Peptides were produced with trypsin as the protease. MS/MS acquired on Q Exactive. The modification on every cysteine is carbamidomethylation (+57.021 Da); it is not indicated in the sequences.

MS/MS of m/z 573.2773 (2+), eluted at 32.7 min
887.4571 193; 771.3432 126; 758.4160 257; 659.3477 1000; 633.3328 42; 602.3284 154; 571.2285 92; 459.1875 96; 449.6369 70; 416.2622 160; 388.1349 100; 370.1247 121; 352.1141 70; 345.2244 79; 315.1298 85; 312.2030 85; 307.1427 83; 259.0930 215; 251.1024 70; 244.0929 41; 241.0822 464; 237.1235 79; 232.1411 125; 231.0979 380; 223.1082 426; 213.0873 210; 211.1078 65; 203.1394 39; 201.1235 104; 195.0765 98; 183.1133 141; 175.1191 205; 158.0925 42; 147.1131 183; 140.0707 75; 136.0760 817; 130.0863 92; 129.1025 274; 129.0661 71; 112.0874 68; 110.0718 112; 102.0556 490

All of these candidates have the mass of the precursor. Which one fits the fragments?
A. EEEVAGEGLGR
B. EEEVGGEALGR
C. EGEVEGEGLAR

(B)

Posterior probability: 99%
Peak labels: y1 +R (175.12), y2 +G (232.14), y3 +L (345.22), y4 +A (416.26), y6 +GE (602.33), y7 +G (659.35), y8 +V (758.42), y9 +E (887.46), b2 +EE (259.09), b3 +E (388.13), y1-NH3 (158.09), b2-H2O (241.08), b3-H2O (370.12), a1 (102.06), a2 (231.10), internal-GGE (244.09), internal-GGEA (315.13), imm(R-NH3) (112.09)